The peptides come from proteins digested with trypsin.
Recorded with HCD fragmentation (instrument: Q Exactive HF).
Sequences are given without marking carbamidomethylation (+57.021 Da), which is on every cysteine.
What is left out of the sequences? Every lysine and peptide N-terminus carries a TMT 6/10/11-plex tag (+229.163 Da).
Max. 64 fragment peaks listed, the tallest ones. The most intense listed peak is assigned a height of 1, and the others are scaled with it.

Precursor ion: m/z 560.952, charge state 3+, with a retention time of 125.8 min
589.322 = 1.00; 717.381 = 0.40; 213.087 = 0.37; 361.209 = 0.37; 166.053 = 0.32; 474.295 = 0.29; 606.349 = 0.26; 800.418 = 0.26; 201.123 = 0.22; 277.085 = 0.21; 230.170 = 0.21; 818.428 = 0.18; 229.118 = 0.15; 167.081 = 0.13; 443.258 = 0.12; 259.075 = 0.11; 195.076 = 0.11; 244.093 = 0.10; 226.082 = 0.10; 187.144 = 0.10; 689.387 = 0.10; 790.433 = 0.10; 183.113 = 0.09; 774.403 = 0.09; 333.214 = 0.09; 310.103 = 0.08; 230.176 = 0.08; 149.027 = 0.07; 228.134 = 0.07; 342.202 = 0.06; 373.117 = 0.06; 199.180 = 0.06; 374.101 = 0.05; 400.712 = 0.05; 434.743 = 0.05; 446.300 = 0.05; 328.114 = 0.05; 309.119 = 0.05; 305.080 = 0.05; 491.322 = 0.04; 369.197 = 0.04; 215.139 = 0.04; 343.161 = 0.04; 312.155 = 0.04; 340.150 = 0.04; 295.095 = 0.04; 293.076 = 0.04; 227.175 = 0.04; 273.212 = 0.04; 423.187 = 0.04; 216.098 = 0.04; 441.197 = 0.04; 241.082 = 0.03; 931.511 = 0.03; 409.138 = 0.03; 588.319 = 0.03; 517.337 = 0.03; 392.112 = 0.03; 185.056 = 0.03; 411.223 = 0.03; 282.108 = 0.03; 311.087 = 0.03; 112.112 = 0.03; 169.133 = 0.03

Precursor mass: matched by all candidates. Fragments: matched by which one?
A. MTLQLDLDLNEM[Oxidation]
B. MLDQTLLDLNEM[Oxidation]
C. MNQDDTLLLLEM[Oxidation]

The peptide is MLDQTLLDLNEM[Oxidation] (B). Series b and y, matched ions: 5 for A, 9 for B and 3 for C.

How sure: 99%
What each peak is:
589.322,b3
717.381,b4
361.209,b1
166.053,y1
474.295,b2
800.418,b5-H2O
201.123,LD-CO internal
277.085,y2-H2O
230.170,cleaved tag
818.428,b5
229.118,LD internal
244.093,DQ internal
187.144,TL-CO internal
689.387,a4
790.433,a5
333.214,a1
228.134,LN internal
342.202,LLD internal
199.180,LL-CO internal
446.300,a2
215.139,TL internal
343.161,DLN internal
295.095,y2
227.175,LL internal
216.098,DQ-CO internal
931.511,b6
409.138,y3
392.112,y3-NH3